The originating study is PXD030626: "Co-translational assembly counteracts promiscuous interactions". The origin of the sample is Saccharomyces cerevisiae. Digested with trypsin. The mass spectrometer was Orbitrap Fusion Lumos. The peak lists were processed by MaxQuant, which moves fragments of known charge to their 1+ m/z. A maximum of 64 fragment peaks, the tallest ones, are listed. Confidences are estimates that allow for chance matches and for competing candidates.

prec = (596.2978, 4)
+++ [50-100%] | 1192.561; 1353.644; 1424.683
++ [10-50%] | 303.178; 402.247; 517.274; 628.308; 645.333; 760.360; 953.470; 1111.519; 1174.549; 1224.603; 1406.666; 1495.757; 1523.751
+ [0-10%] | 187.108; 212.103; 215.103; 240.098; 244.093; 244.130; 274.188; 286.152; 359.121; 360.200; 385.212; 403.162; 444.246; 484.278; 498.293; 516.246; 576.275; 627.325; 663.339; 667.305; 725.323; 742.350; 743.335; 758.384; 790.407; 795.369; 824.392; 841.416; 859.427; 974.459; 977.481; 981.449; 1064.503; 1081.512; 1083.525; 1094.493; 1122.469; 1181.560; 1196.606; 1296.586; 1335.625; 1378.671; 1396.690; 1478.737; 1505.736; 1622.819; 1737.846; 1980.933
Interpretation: KDSLWQSEHLEAVVDQDVQR 99%
PTMs: none | Theoretical neutral mass: 2381.1612 Da | Error: +0.4 ppm | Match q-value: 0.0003 | Taxon: Saccharomyces cerevisiae | Precursor neutral mass: 2381.162 Da
Interpreted peaks: 187.108: VD-28 internal, 215.103: VD internal, 244.093: DQ internal, 244.130: b2, 286.152: y2-17, 303.178: y2, 359.121: DQD internal, 385.212: AVVD internal, 402.247: y3, 444.246: b4, 517.274: y4, 627.325: y5-18, 628.308: y5-17, 645.333: y5, 742.350: y6-18, 743.335: y6-17, 758.384: b6, 760.360: y6, 841.416: y7-18, 859.427: y7, 974.459: b8, 1083.525: a9, 1094.493: b9-17, 1111.519: b9, 1196.606: a10, 1224.603: b10, 1335.625: b11-18, 1353.644: b11, 1396.690: a12, 1406.666: b12-18, 1424.683: b12, 1495.757: a13, 1505.736: b13-18, 1523.751: b13, 1622.819: b14, 1737.846: b15, 1980.933: b17